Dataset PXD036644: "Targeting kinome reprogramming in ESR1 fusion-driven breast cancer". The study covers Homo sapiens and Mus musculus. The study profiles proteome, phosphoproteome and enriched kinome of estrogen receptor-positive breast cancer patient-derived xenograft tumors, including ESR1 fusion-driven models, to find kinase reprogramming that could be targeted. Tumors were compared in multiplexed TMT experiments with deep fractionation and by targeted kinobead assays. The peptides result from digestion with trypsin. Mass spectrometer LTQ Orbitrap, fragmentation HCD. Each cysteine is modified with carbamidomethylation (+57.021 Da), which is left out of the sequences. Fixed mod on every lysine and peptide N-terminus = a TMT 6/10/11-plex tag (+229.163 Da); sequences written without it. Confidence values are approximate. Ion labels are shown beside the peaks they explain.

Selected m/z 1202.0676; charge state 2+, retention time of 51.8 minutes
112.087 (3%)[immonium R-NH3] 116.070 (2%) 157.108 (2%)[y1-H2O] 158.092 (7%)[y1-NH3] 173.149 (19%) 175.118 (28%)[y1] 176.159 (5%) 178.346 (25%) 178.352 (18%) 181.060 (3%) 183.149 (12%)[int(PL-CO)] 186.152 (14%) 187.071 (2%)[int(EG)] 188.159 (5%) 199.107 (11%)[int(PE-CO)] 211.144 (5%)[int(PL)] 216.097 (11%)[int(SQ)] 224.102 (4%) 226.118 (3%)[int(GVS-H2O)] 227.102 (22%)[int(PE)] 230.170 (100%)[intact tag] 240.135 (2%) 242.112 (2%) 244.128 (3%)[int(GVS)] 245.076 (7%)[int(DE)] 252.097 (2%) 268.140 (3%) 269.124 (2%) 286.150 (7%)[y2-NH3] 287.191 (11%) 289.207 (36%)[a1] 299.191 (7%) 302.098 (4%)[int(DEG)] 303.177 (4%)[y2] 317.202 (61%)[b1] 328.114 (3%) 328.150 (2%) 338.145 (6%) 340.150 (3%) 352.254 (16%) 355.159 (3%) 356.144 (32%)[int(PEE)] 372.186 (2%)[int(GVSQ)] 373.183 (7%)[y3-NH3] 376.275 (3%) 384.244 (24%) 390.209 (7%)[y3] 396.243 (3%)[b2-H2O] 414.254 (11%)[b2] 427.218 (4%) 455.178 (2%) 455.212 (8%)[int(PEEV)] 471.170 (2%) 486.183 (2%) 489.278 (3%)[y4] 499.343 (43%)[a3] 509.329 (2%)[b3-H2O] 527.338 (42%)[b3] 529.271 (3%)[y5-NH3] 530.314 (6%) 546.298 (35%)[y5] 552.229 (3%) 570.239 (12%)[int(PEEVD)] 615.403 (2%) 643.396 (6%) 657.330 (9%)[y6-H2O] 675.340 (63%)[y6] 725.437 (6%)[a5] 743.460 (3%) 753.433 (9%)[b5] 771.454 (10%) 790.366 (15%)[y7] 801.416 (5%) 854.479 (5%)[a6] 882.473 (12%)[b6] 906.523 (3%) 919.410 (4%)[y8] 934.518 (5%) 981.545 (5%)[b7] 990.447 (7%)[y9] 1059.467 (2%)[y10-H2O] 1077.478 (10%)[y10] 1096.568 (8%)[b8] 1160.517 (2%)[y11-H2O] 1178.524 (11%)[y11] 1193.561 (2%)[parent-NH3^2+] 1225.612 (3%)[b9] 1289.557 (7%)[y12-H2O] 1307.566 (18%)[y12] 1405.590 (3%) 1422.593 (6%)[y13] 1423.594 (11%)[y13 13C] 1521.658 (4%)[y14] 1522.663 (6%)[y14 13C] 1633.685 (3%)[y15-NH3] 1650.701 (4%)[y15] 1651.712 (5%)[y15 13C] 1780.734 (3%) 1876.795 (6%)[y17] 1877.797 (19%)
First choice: SPLPEEVDETSAEDEGVSQR
Match probability: 0.99
Chemical formula: C96[13C]4H160N25[15N]O42; Share of listed intensity explained: 75%; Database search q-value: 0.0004; Source protein: Chloride intracellular channel protein 1 (CLIC1, O00299); Observed mass: 2402.121 Da